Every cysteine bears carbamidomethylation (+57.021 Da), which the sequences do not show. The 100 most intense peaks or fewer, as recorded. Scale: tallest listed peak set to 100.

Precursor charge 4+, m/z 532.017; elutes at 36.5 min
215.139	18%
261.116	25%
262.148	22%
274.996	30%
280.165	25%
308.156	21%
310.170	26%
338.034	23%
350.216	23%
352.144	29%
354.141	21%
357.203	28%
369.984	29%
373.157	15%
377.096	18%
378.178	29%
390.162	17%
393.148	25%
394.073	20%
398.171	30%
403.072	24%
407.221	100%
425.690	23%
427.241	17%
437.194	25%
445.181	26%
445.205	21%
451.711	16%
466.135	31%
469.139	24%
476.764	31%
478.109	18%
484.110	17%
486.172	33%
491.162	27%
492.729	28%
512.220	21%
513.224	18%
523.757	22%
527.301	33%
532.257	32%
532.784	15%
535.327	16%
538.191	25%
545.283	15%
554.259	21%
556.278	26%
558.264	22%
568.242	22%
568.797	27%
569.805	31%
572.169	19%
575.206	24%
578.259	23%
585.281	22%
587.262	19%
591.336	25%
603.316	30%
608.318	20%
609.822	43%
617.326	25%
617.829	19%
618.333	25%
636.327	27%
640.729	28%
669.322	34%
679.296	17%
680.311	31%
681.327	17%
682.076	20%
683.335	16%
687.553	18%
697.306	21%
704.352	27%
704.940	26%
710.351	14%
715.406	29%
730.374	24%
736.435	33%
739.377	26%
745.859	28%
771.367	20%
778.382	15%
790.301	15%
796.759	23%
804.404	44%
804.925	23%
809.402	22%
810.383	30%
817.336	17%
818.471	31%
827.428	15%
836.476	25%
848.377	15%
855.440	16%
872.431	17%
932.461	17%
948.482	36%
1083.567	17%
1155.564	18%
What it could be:
* ELM[Oxidation]EPYIPHYTSLKPYK [0.90]
Chemical formula: C100H149N21O28S
Bond coverage: 7 of 16
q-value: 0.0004
Precursor neutral mass: 2124.039 Da
Fragment ions:
m/z 215.139: a_2
m/z 310.170: y_2
m/z 390.162: b_3
m/z 407.221: y_3
m/z 535.327: y_4
m/z 568.797: y_9(2+)
m/z 608.318: y_10-H2O(2+)
m/z 617.326: y_10(2+)
m/z 617.829: y_10(2+)+i
m/z 618.333: y_10(2+)+2i
m/z 818.471: y_7-H2O
m/z 836.476: y_7

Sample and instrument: Recorded for this sample: organism: Macaca fascicularis; material: sperm. Proteins were subjected to digestion with trypsin. Acquisition was done on timsTOF Pro.